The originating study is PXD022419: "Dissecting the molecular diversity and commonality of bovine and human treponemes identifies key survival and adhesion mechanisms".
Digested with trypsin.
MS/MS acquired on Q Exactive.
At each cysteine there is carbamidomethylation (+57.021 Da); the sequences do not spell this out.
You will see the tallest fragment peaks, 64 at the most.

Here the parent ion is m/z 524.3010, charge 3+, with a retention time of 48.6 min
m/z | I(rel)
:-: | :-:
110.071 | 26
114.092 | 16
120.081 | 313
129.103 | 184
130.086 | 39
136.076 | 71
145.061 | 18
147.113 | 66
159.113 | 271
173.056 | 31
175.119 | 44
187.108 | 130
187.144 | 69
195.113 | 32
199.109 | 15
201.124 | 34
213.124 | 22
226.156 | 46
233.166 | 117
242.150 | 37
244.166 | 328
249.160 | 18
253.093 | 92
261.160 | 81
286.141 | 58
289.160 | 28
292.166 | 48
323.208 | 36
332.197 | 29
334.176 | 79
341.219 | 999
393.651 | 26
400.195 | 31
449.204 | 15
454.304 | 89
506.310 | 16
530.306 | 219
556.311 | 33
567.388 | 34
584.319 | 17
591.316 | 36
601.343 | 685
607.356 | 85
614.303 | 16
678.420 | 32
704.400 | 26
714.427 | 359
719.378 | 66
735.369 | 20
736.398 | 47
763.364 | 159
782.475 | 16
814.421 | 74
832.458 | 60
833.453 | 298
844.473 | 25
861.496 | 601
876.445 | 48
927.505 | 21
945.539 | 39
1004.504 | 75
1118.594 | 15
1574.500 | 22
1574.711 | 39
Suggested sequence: GDIYKGELQLIPPK
Match probability: 0.99
Mass error: +2.9 ppm
Cleavages seen: 10 of 13
From protein: Pyruvate, phosphate dikinase (ppdK, A0A0B7GVS2)
Location: 520-533
Order not fixed by the main ion series: G1-D2, K5-E7
Peaks accounted for: 147.113 = y1 | 244.166 = y2 | 341.219 = y3 | 454.304 = y4 | 567.388 = y5 | 173.056 = b2 | 286.141 = b3 | 449.204 = b4 | 763.364 = b7 | 876.445 = b8 | 1004.504 = b9 | 129.103 = y1-H2O | 130.086 = y1-NH3 | 226.156 = y2-H2O | 323.208 = y3-H2O | 678.420 = y6-NH3 | 145.061 = a2 | 735.369 = a7 | 136.076 = imm. Y
Likely co-fragmented peptide: SVFLALQNR, charge 2, m/z 524.30; its peaks: 175.119 = y1 | 187.108 = b2 | 289.160 = y2 | 334.176 = b3 | 530.306 = y4 | 601.343 = y5 | 714.427 = y6 | 861.496 = y7